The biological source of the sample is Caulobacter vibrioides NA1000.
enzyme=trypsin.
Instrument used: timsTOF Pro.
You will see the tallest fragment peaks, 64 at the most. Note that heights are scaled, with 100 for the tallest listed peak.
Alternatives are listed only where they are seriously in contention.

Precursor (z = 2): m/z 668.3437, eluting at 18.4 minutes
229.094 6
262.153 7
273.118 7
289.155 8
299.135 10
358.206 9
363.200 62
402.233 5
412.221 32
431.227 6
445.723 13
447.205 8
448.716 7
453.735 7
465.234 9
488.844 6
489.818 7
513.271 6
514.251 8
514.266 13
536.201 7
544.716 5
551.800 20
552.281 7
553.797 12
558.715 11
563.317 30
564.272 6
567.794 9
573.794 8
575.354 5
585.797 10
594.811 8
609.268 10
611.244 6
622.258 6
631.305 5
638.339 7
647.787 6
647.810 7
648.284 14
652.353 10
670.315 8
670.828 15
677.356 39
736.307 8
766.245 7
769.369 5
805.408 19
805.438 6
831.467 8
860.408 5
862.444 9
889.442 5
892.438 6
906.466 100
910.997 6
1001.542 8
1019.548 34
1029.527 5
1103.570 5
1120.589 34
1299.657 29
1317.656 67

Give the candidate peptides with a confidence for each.
NTTITQNSLTSR
Conf.: very high
Alternatives: none close

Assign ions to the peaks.
262.153 -> y2+; 289.155 -> a3+; 299.135 -> b3-H2O+; 363.200 -> y3+; 412.221 -> b4-H2O+; 453.735 -> y8++; 513.271 -> b5-H2O+; 514.251 -> b5-NH3+; 551.800 -> y10-H2O++; 552.281 -> y10-NH3++; 563.317 -> y5+; 677.356 -> y6+; 805.408 -> y7+; 860.408 -> b8+; 889.442 -> y8-NH3+; 906.466 -> y8+; 1001.542 -> y9-H2O+; 1019.548 -> y9+; 1103.570 -> y10-NH3+; 1120.589 -> y10+

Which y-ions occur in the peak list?
y2, y3, y5, y6, y7, y8, y9 and y10.